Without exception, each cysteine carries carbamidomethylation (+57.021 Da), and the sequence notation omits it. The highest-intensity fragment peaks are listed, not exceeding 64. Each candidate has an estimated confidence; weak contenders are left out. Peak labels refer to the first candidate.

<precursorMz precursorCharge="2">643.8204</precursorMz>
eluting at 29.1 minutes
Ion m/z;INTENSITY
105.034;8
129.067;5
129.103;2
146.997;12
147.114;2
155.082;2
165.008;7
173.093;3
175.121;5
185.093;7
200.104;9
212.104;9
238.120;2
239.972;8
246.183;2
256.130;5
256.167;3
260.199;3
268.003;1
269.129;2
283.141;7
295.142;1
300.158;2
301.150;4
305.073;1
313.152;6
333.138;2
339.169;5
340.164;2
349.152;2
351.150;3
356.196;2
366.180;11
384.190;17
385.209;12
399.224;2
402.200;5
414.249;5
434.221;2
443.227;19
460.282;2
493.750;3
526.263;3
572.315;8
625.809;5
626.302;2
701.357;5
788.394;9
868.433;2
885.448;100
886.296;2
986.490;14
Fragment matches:
129.067 b_2
155.082 internal-AT-H2O
173.093 internal-AT
175.121 y_1
185.093 internal-PS
200.104 b_3
238.120 internal-GTP-H2O
256.130 internal-GTP
283.141 b_4-H2O
300.158 internal-TTP
301.150 b_4
384.190 b_5-H2O
402.200 b_5
414.249 y_4
434.221 y_9-H2O 2+
443.227 y_9 2+
493.750 y_10 2+
572.315 y_6
701.357 y_7
788.394 y_8
868.433 y_9-NH3
885.448 y_9
986.490 y_10
Possible sequences:
1) AGATTPSEGTPAAR: almost certain, 99%
Mods: none; Molecular formula: C52H87N17O21; Calculated mass: 1285.6262 Da; Error: +0.0 ppm; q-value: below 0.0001

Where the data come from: enzyme=trypsin. Tandem mass spectra were obtained on Q Exactive.